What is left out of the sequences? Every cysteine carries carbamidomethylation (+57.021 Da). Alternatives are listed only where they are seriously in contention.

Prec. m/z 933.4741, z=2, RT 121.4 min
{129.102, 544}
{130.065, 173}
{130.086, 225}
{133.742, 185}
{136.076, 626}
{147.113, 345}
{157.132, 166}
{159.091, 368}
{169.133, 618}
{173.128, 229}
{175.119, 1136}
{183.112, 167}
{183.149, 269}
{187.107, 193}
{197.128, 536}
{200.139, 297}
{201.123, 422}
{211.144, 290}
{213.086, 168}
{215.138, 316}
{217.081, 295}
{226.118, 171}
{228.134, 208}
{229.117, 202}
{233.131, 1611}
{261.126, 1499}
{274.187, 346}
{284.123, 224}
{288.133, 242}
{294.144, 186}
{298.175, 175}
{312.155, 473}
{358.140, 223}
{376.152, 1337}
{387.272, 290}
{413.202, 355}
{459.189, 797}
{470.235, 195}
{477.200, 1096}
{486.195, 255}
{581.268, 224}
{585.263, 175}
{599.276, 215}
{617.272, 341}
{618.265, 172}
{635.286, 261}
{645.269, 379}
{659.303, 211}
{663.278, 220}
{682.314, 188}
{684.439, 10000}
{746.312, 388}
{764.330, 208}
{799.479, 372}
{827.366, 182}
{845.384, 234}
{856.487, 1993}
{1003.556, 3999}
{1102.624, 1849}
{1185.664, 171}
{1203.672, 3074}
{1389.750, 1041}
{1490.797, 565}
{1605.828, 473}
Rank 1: M(ox)LDTWTVFGDPSLLVR
P(correct): 99%
PTMs: oxidation on M1
Monoisotopic mass: 1864.9393 Da
Precursor error: -3.0 ppm
Backbone bonds with an ion: 11 of 15
Precursor neutral mass: 1864.934 Da
Matched peaks:
{129.102, 544} [none]
{130.065, 173} [none]
{130.086, 225} [none]
{133.742, 185} [none]
{136.076, 626} [none]
{147.113, 345} [none]
{157.132, 166} [none]
{159.091, 368} [immonium W]
{169.133, 618} [none]
{173.128, 229} [int(TV-CO)]
{175.119, 1136} [y1]
{183.112, 167} [int(TV-H2O)]
{183.149, 269} [none]
{187.107, 193} [none]
{197.128, 536} [b2-CH4SO]
{200.139, 297} [none]
{201.123, 422} [int(TV)]
{211.144, 290} [none]
{213.086, 168} [int(DP)]
{215.138, 316} [none]
{217.081, 295} [int(DT)]
{226.118, 171} [none]
{228.134, 208} [none]
{229.117, 202} [int(LD)]
{233.131, 1611} [a2]
{261.126, 1499} [b2]
{274.187, 346} [y2]
{284.123, 224} [none]
{288.133, 242} [int(TW)]
{294.144, 186} [none]
{298.175, 175} [int(PSL)]
{312.155, 473} [b3-CH4SO]
{358.140, 223} [b3-H2O]
{376.152, 1337} [b3]
{387.272, 290} [y3]
{413.202, 355} [b4-CH4SO]
{459.189, 797} [b4-H2O]
{470.235, 195} [none]
{477.200, 1096} [b4]
{486.195, 255} [none]
{581.268, 224} [none]
{585.263, 175} [none]
{599.276, 215} [none]
{617.272, 341} [none]
{618.265, 172} [none]
{635.286, 261} [a5]
{645.269, 379} [b5-H2O]
{659.303, 211} [none]
{663.278, 220} [b5]
{682.314, 188} [none]
{684.439, 10000} [y6]
{746.312, 388} [b6-H2O]
{764.330, 208} [b6]
{799.479, 372} [none]
{827.366, 182} [none]
{845.384, 234} [b7-H2O]
{856.487, 1993} [y8]
{1003.556, 3999} [y9]
{1102.624, 1849} [y10]
{1185.664, 171} [y11-H2O]
{1203.672, 3074} [y11]
{1389.750, 1041} [y12]
{1490.797, 565} [y13]
{1605.828, 473} [y14]

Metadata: For digestion, trypsin was used. Spectra from Q Exactive Plus, fragmentation method HCD.